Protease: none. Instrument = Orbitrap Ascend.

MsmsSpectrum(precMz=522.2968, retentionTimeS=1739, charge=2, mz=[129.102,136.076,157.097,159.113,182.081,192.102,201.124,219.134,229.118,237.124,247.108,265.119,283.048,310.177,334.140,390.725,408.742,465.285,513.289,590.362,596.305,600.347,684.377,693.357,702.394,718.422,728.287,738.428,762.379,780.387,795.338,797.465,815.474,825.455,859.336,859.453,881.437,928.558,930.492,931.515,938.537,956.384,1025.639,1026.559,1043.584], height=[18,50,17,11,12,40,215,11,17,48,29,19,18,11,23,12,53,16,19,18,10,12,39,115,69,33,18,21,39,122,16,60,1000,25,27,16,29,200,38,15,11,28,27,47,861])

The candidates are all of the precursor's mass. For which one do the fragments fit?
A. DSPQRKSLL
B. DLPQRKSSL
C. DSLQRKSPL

DLPQRKSSL, option B. Matched b and y fragment ions: 1 for A, 8 for B and 1 for C.

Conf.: 99%
Identified fragments: y7 815.474, parent 1043.584, a2 201.124, y8 928.558, y7-18 797.465, internal PQRKSS 684.377, y6 718.422, b7 825.455, b6 738.428, parent-18^2 513.289, y5 590.362, b2 229.118, y2 219.134
Looks chimeric with: YTSPGTQKY/2 at m/z 522.75, with y1 182.081, b2 265.119, y2 310.177, y5 596.305, y6 693.357, y7 780.387, y8 881.437